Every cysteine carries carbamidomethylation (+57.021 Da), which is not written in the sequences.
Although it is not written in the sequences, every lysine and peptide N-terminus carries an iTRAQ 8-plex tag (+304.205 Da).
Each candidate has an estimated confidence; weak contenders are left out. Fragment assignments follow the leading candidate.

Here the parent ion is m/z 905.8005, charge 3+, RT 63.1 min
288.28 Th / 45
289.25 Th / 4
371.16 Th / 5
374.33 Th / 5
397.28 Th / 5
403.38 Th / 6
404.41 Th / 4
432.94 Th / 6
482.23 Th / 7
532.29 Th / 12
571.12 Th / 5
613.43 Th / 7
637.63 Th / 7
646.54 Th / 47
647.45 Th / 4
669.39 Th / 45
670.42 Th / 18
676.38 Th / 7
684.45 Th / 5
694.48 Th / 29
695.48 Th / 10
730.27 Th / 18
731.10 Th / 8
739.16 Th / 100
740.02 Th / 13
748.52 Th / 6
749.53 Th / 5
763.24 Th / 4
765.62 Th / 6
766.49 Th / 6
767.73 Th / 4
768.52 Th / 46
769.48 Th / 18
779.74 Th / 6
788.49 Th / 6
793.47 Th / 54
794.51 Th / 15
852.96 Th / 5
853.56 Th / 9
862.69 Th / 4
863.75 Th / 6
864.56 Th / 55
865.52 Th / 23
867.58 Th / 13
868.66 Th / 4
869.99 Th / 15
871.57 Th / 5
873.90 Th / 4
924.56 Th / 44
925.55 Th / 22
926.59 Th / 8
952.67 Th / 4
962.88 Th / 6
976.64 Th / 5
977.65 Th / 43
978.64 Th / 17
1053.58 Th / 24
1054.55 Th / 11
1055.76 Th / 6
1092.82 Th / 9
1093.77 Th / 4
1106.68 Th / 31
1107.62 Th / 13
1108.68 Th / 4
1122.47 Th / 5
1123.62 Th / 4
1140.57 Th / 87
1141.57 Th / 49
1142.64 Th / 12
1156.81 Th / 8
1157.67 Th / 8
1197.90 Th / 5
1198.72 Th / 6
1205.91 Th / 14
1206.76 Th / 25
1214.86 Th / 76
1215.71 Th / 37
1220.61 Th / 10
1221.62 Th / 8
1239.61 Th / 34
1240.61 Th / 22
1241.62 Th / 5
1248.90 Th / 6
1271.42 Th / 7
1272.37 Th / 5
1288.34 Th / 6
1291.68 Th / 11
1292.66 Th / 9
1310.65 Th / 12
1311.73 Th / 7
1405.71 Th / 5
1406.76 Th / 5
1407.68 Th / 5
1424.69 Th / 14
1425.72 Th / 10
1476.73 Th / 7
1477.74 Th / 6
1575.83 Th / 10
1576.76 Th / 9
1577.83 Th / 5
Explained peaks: b12++ (739.16) | y10 (1140.57) | b21++ (1214.86) | b6 (864.56) | b5 (793.47) | y10 iso1 (1141.57) | b10++ (646.54) | y6 (768.52) | y5 (669.39) | y2 (288.28) | y8 (924.56) | b7 (977.65) | y11 (1239.61) | b8 (1106.68) | b4 (694.48) | y9 (1053.58) | b6 iso1 (865.52) | y8 iso1 (925.55) | y11 iso1 (1240.61) | y6 iso1 (769.48) | y5 iso1 (670.42) | b7 iso1 (978.64) | b5 iso1 (794.51) | y16++ (869.99) | b21-H2O++ (1205.91) | y13 (1424.69) | b8 iso1 (1107.62) | y7 (867.58) | y12 (1310.65) | y4 (532.29) | b10 (1291.68) | y9 iso1 (1054.55) | b4 iso1 (695.48) | y13 iso1 (1425.72) | b9 (1220.61) | b13 (1575.83) | b10 iso1 (1292.66) | b13 iso1 (1576.76) | b19++ (1092.82) | b9 iso1 (1221.62) | b12 (1476.73) | b4-H2O (676.38) | y12 iso1 (1311.73) | b22++ (1271.42) | y3 (403.38) | y14++ (748.52) | b12 iso1 (1477.74) | b13++ (788.49) | b11 (1405.71) | y7 iso1 (868.66)
Top candidate: SSSQVALENANAVSEGVVHEDLR [firm]
Elemental formula: C106[13C]7H187N34[15N]O42 | Precursor error: +0.7 ppm | Bonds covered: 19 of 22 | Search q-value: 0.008 | Termini: one end was not made by the enzyme | Residues whose order the peaks leave open: S1-Q4

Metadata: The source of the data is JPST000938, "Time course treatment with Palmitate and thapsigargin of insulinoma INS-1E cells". The analysed material came from Rattus rattus. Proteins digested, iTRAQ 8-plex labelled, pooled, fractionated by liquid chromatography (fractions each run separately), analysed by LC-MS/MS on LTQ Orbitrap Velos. Conditions of this sample: material: INS-1E insulinoma cells; strain: INS-1E. Digestion was done with trypsin. Spectra were recorded on LTQ Orbitrap Velos using CID fragmentation. Fragments were measured at unit resolution, so match them within 0.5 m/z.